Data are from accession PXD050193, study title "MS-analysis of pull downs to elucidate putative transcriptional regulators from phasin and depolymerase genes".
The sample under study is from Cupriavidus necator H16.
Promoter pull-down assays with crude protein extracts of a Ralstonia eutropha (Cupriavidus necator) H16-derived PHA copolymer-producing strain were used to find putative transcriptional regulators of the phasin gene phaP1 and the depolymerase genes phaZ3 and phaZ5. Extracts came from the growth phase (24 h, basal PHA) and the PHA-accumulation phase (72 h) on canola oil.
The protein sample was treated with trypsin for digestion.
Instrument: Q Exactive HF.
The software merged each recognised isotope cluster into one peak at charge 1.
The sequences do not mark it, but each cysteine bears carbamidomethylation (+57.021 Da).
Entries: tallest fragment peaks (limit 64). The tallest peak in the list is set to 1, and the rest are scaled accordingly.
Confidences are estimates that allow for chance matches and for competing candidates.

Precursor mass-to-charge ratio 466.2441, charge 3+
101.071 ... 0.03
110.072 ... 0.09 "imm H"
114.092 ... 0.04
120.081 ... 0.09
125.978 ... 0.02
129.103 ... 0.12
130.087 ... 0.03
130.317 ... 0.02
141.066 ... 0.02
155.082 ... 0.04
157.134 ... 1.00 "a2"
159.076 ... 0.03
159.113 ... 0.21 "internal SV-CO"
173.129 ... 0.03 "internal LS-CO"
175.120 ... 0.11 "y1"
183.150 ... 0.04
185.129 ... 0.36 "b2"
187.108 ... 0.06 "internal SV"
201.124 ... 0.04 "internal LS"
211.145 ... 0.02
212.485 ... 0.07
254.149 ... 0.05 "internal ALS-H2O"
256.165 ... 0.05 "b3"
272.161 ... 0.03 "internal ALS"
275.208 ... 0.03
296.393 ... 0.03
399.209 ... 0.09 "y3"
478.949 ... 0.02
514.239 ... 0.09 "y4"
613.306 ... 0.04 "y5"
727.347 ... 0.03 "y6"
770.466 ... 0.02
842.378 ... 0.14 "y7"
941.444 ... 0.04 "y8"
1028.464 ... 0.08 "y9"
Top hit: AIALSVDNVDSHR
Confidence: high
Also possible: none in contention
Molecular formula: C58H97N19O21 | Precursor mass error: -0.1 ppm | Share of listed intensity explained: 79% | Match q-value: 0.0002 | Taxon: Cupriavidus necator | Precursor neutral mass: 1395.710 Da